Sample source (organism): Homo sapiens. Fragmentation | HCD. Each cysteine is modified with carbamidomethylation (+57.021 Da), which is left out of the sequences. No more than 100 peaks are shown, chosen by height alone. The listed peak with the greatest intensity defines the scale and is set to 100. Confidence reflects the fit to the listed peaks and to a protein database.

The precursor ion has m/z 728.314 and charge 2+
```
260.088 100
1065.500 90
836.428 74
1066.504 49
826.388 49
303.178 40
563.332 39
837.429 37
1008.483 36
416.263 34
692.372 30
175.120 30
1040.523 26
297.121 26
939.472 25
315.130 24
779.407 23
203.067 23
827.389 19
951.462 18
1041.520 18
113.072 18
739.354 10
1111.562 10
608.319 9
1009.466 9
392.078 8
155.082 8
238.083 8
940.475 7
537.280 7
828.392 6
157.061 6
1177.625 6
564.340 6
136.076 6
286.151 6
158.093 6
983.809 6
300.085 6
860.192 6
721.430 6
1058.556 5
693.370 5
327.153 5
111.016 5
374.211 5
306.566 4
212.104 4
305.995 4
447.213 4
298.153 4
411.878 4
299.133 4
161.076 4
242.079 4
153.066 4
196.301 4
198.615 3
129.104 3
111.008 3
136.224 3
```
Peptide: SDGMGGDGSEFLQR
Posterior probability: 99%
Other contenders: none close
Chemical formula: C58H90N18O24S
Monoisotopic mass: 1454.6096 Da
Matched intensity: 62%
Bonds covered: 12 of 13
From protein: Protein HEXIM1 (HEXIM1, O94992)
Residues: 252-265
Protein's organism: Homo sapiens
Interpreted peaks: 175.120 y1; 303.178 y2; 416.263 y3; 563.332 y4; 692.372 y5; 779.407 y6; 836.428 y7; 951.462 y8; 1008.483 y9; 1065.500 y10; 203.067 b2; 260.088 b3; 158.093 y1-NH3; 286.151 y2-NH3; 242.079 b3-H2O; 564.340 y4 iso1; 693.370 y5 iso1; 837.429 y7 iso1; 1066.504 y10 iso1